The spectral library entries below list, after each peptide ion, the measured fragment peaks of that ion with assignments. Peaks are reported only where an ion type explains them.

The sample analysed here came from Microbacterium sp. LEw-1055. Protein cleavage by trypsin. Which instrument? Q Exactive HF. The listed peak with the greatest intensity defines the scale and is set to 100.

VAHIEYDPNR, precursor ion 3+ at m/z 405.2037
136.076=100 "immonium Y"
386.215=90 "y3+"
110.072=62 "immonium H"
308.172=43 "b3+"
175.119=42 "y1+"
209.104=33 "internal AH"
86.097=24 "immonium L/I"
88.040=19 "immonium D"
289.161=16 "y2+"
369.189=16 "y3-NH3+"
272.135=15 "y2-NH3+"
421.256=9 "b4+"
251.149=9 "internal HI"
322.185=9 "internal AHI"
102.055=9 "immonium E"
550.296=9 "b5+"
290.160=5 "b3-H2O+"
84.045=5 "immonium E-H2O"
223.157=5 "internal HI-CO"
212.102=5 "internal PN"
112.087=5 "immonium R-NH3"
181.108=4 "internal AH-CO"
380.190=4 "internal HIE"
368.201=4 "y3-H2O+"
158.093=3 "y1-NH3+"
451.230=3 "internal AHIE"
Est. probability: 99%

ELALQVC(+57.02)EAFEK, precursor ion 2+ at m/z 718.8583
215.139=100 "a2+"
243.134=47 "b2+"
783.335=30 "y6+"
129.102=28 "y1-H2O+"
157.133=24 "internal LA-CO"
993.441=23 "y8-NH3+"
314.170=22 "b3+"
882.399=21 "y7+"
120.081=15 "immonium F"
296.158=14 "b3-H2O+"
258.144=12 "y2-H2O+"
494.260=11 "y4+"
423.224=11 "y3+"
185.128=10 "internal LA"
361.116=10 "internal C(+57.02)EA"
101.072=9 "immonium Q"
225.122=9 "b2-H2O+"
1010.458=9 "y8+"
290.080=8 "internal C(+57.02)E"
102.055=8 "a1+"
Est. probability: 99%

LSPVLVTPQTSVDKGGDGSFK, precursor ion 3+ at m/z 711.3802
310.212=100 "internal PVL"
667.306=48 "y7+"
1197.581=47 "y12+"
173.128=45 "a2+"
201.123=45 "b2+"
1096.522=40 "y11+"
795.392=39 "y8+"
1422.669=39 "y14+"
438.233=38 "y4+"
397.245=35 "b4+"
147.113=33 "y1+"
910.425=33 "y9+"
327.167=26 "internal TPQ"
284.161=26 "internal SPV"
294.181=25 "y2+"
314.206=14 "internal LVT"
309.157=13 "internal TPQ-H2O"
510.329=13 "b5+"
428.213=10 "internal TPQT"
628.297=9 "internal PQTSVD"
Est. probability: 99%